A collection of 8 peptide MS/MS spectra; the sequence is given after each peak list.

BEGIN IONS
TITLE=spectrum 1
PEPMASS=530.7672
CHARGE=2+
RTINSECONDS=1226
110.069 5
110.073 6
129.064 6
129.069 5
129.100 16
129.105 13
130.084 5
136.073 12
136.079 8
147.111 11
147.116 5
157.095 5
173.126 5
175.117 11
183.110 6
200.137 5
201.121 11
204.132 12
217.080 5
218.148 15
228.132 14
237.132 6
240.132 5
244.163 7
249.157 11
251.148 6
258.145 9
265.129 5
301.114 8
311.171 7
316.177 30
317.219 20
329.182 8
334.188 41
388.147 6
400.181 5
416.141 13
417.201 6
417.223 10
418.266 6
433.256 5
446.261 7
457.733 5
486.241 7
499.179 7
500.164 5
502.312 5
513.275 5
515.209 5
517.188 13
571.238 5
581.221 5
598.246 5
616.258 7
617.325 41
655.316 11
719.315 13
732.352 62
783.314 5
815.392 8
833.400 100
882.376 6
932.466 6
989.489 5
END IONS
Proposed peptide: AGVTDGNEVAK
Confidence in the match: 99%
Lower-ranked matches: n/a
Fragment matches:
  129.064 b2
  130.084 y1-NH3
  147.111 y1
  200.137 a3
  201.121 y2-NH3
  217.080 TD internal
  218.148 y2
  228.132 b3
  240.132 GVT-H2O internal
  258.145 GVT internal
  301.114 GNE internal
  311.171 b4-H2O
  317.219 y3
  329.182 b4
  388.147 TDGN internal
  400.181 GNEV internal
  416.141 DGNE internal
  417.201 y8^2
  446.261 y4
  457.733 y9-H2O^2
  486.241 y10-H2O^2
  598.246 b7-NH3
  617.325 y6
  732.352 y7
  815.392 y8-H2O
  833.400 y8
  932.466 y9
  989.489 y10

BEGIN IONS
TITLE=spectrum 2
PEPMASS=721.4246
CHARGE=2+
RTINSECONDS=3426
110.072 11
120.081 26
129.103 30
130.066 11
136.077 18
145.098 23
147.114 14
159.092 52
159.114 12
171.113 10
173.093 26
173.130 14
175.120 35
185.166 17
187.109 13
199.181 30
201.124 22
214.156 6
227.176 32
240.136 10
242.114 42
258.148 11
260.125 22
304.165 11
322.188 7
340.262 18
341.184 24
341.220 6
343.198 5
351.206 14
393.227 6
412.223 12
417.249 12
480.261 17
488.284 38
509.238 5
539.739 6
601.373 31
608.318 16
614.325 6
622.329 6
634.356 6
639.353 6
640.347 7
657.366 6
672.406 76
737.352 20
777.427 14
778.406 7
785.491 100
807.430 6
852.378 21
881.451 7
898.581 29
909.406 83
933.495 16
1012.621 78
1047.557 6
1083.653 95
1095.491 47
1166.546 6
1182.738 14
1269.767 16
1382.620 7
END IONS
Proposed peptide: TASVANLLAIAIER
Confidence in the match: 99%
Lower-ranked matches: n/a
Fragment matches:
  145.098 a2
  159.114 SV-CO internal
  171.113 VA internal
  173.093 b2
  175.120 y1
  187.109 SV internal
  199.181 LL-CO internal
  227.176 LL internal
  240.136 ASV-H2O internal
  242.114 b3-H2O
  258.148 ASV internal
  260.125 b3
  304.165 y2
  341.184 b4-H2O
  341.220 NLL internal
  412.223 b5-H2O
  417.249 y3
  488.284 y4
  601.373 y5
  639.353 b7-H2O
  640.347 b7-NH3
  657.366 b7
  672.406 y6
  785.491 y7
  898.581 y8
  1012.621 y9
  1083.653 y10
  1182.738 y11
  1269.767 y12

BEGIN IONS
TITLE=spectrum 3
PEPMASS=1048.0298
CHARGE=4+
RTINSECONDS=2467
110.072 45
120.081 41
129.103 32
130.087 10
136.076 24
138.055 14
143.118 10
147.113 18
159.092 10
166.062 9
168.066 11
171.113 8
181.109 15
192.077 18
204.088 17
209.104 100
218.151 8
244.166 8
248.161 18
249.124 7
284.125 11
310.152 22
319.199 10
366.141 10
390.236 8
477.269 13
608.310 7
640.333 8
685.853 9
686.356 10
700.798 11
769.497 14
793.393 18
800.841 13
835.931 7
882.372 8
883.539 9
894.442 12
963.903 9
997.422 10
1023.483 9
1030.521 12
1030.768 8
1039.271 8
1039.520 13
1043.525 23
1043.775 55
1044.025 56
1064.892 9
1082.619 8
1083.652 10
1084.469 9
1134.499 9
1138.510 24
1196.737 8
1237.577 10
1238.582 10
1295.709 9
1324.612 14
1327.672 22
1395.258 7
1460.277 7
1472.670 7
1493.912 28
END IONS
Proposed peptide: AHTGEESVADHHEAEYYVAAVYEHPSILSLNPLALISR
Confidence in the match: 90%
Lower-ranked matches: n/a
Fragment matches:
  110.072 imm(H)
  136.076 imm(Y)
  143.118 VA-CO internal
  171.113 VA internal
  181.109 a2
  209.104 b2
  310.152 b3
  700.798 b13^2
  769.497 y7
  800.841 b15^2
  882.372 b16^2
  883.539 y8
  963.903 b17^2
  997.422 b10
  1043.525 prec-H2O^4
  1043.775 prec-NH3^4
  1044.025 prec-NH3^4 isotope
  1064.892 y28^3
  1082.619 y20^2
  1083.652 y10
  1084.469 b20^2
  1134.499 b11
  1196.737 y11
  1327.672 y36^3
  1395.258 y25^2
  1493.912 y14

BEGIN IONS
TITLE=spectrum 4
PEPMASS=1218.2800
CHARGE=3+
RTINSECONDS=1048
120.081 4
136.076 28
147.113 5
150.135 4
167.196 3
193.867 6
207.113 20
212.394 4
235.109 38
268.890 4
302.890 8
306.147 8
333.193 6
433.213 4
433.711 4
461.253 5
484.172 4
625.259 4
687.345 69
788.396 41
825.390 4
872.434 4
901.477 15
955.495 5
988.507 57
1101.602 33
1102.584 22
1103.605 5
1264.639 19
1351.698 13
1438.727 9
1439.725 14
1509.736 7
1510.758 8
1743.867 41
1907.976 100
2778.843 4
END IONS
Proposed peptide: (+42.01)-PVKAGVETTTPSKQSNNKYAASSYLSLTPEQWK
Confidence in the match: 85%
Lower-ranked matches: n/a
Fragment matches:
  136.076 imm(Y)
  147.113 y1
  207.113 YA-CO internal
  235.109 YA internal
  306.147 YAA internal
  333.193 y2
  461.253 y3
  687.345 y5
  788.396 y6
  872.434 y15^2
  901.477 y7
  955.495 b18^2
  988.507 y8
  1101.602 y9
  1264.639 y10
  1351.698 y11
  1438.727 y12
  1439.725 y12 isotope
  1509.736 y13
  1743.867 y15

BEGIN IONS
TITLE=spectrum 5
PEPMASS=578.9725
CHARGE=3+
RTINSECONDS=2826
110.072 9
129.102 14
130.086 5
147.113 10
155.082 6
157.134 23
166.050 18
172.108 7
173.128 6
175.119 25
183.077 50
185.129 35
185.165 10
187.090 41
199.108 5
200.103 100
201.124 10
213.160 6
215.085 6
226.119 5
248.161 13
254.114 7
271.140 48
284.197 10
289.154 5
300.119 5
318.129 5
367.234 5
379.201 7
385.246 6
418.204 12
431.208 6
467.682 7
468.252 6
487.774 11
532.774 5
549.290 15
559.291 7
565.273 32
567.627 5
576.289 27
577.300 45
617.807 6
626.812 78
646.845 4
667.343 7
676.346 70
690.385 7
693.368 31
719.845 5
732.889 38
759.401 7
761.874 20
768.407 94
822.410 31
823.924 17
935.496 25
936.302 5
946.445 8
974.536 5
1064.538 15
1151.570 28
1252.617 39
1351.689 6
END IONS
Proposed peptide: AQALVTSELEKFQDR
Confidence in the match: 99%
Lower-ranked matches: n/a
Fragment matches:
  157.134 AL-CO internal
  172.108 a2
  173.128 VT-CO internal
  175.119 y1
  183.077 b2-NH3
  185.129 AL internal
  185.165 LV-CO internal
  200.103 b2
  201.124 VT internal
  213.160 LV internal
  254.114 b3-NH3
  271.140 b3
  284.197 ALV internal
  300.119 TSE-H2O internal
  318.129 TSE internal
  385.246 ALVT internal
  418.204 y3
  468.252 y7^2
  532.774 y8^2
  565.273 y4
  576.289 y9^2
  617.807 y10-H2O^2
  626.812 y10^2
  667.343 y11-H2O^2
  676.346 y11^2
  693.368 y5
  732.889 y12^2
  759.401 y13-H2O^2
  768.407 y13^2
  822.410 y6
  823.924 y14-NH3^2
  935.496 y7
  1064.538 y8
  1151.570 y9
  1252.617 y10
  1351.689 y11

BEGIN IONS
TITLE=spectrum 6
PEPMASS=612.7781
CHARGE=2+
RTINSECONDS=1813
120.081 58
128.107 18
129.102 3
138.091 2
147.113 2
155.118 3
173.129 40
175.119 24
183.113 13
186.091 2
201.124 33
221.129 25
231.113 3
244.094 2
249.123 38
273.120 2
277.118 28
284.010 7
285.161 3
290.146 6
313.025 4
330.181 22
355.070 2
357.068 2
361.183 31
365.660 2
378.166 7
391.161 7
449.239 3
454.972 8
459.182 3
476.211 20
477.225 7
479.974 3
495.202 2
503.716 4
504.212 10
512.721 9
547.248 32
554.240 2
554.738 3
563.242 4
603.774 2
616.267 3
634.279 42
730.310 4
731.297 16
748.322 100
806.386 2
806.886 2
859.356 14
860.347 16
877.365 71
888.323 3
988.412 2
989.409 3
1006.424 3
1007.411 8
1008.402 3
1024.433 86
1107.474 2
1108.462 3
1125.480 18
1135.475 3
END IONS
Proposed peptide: VTFENSADADR
Confidence in the match: 99%
Lower-ranked matches: n/a
Fragment matches:
  120.081 imm(F)
  173.129 a2
  175.119 y1
  183.113 b2-H2O
  201.124 b2
  221.129 TF-CO internal
  231.113 TF-H2O internal
  244.094 EN internal
  249.123 TF internal
  273.120 y2-NH3
  277.118 FE internal
  290.146 y2
  330.181 b3-H2O
  361.183 y3
  365.660 y7-H2O^2
  378.166 TFE internal
  391.161 FEN internal
  459.182 y4-NH3
  476.211 y4
  503.716 y9-H2O^2
  504.212 y9-NH3^2
  512.721 y9^2
  547.248 y5
  554.240 y10-H2O^2
  554.738 y10-H2O^2 isotope
  563.242 y10^2
  603.774 prec-H2O^2
  616.267 y6-H2O
  634.279 y6
  730.310 y7-H2O
  731.297 y7-NH3
  748.322 y7
  859.356 y8-H2O
  860.347 y8-NH3
  877.365 y8
  1006.424 y9-H2O
  1007.411 y9-NH3
  1024.433 y9
  1107.474 y10-H2O
  1108.462 y10-NH3
  1125.480 y10

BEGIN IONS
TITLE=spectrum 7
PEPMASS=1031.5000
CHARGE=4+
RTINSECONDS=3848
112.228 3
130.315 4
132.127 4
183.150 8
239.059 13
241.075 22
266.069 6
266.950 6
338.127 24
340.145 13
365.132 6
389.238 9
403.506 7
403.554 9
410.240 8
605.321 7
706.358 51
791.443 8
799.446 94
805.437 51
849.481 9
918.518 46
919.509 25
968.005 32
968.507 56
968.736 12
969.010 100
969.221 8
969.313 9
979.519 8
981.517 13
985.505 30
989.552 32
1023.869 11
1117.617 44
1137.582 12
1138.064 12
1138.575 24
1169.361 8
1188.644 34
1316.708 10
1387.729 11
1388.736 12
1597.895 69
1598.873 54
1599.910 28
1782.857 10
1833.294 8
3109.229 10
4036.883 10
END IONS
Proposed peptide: (+42.01)-C(+57.02)EDSQASMKQVHQC(+57.02)IERC(+57.02)HVPLAQAQALVTSELEK
Confidence in the match: 90%
Lower-ranked matches: n/a
Fragment matches:
  389.238 y3
  410.240 PLAQ internal
  605.321 y5
  706.358 y6
  799.446 y15^2
  805.437 y7
  918.518 y8
  989.552 y9
  1117.617 y10
  1188.644 y11
  1316.708 y12
  1387.729 y13
  1388.736 y13 isotope
  1597.895 y15

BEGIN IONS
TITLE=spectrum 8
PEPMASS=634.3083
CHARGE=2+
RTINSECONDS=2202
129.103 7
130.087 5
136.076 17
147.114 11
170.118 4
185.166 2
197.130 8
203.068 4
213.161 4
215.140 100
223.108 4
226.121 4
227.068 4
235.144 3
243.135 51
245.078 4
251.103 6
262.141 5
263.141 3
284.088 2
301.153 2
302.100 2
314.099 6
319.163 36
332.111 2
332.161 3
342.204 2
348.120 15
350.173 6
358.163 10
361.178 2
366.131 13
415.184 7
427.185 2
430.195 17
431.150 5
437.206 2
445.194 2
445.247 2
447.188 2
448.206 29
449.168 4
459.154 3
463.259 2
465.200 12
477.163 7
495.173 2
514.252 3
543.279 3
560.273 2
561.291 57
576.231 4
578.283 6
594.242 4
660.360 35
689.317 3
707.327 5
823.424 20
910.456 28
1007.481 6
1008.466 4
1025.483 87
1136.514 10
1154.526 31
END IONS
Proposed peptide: IEDSYVLEGDK
Confidence in the match: 99%
Lower-ranked matches: n/a
Fragment matches:
  129.103 y1-H2O
  130.087 y1-NH3
  136.076 imm(Y)
  147.114 y1
  185.166 VL-CO internal
  203.068 DS internal
  213.161 VL internal
  215.140 a2
  223.108 SY-CO internal
  227.068 ED-H2O internal
  235.144 YV-CO internal
  243.135 b2
  245.078 ED internal
  251.103 SY internal
  262.141 y2
  263.141 YV internal
  284.088 EGD-H2O internal
  301.153 y3-H2O
  302.100 EGD internal
  314.099 EDS-H2O internal
  319.163 y3
  332.111 EDS internal
  332.161 SYV-H2O internal
  342.204 VLE internal
  348.120 DSY-H2O internal
  350.173 SYV internal
  358.163 b3
  366.131 DSY internal
  415.184 LEGD internal
  427.185 b4-H2O
  430.195 y4-H2O
  445.194 b4
  448.206 y4
  463.259 SYVL internal
  465.200 DSYV internal
  495.173 EDSY internal
  543.279 y5-H2O
  561.291 y5
  660.360 y6
  689.317 b6-H2O
  707.327 b6
  823.424 y7
  910.456 y8
  1007.481 y9-H2O
  1008.466 y9-NH3
  1025.483 y9
  1136.514 y10-H2O
  1154.526 y10

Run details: The analysed material came from Homo sapiens. Fragmentation type: HCD.